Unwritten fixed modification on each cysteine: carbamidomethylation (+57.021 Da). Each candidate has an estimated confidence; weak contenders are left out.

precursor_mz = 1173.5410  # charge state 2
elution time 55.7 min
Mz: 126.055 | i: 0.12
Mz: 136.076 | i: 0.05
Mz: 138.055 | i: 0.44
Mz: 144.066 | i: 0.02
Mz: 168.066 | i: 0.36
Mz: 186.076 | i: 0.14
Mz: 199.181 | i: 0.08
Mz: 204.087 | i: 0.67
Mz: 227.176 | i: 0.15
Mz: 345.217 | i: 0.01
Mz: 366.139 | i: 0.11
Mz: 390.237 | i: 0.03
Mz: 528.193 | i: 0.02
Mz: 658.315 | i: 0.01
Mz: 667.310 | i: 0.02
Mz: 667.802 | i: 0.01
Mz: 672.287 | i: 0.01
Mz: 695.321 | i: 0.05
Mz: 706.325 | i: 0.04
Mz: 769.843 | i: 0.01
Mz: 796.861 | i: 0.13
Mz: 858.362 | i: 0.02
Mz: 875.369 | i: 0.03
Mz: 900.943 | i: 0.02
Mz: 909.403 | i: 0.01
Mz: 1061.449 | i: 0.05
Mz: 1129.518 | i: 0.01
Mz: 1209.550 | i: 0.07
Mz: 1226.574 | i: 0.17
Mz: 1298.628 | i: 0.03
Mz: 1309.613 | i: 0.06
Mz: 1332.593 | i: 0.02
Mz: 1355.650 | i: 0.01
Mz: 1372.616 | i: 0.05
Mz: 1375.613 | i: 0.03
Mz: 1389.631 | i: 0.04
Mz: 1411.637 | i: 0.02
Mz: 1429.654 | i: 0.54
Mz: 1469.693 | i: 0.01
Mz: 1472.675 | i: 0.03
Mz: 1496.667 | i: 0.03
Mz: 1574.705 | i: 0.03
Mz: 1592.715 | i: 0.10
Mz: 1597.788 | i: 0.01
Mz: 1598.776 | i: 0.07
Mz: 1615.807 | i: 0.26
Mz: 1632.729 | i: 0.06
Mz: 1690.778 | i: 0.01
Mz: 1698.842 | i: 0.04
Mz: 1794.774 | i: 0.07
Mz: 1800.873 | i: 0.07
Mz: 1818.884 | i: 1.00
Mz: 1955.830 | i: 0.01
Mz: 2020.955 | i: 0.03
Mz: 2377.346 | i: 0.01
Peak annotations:
672.287: y6
858.362: y7 +W
1129.518: y10 +GTL
1226.574: y11 +P
1389.631: y12 +Y
695.321: y12(2+)
227.176: b2 +II
390.237: b3 +Y
1298.628: b11
1355.650: b12 +G
1469.693: b13 +N
1209.550: y11-NH3
1372.616: y12-NH3
199.181: a2
138.055: HexNAc fragment oxonium
144.066: HexNAc fragment oxonium
168.066: HexNAc-2H2O oxonium
186.076: HexNAc-H2O oxonium
204.087: HexNAc oxonium
366.139: HexHexNAc oxonium
528.193: Hex2HexNAc oxonium
1615.807: Y0
1818.884: Y1
136.076: Imm-Y
Top hit: IIYPGTLWCGHGN(+730.26)K
Reliability: very likely, 90%
Error: +2.3 ppm; Backbone bonds with an ion: 8 of 13; Protein match: Phospholipase A2 (P00630); Protein positions: 34-47; Measured neutral mass: 2345.067 Da; Residues the ladder does not order: G5-L7, C9-H11

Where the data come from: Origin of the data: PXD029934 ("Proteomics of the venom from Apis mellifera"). organism=Apis mellifera. Digestion was done with trypsin. Instrument = Q Exactive HF-X.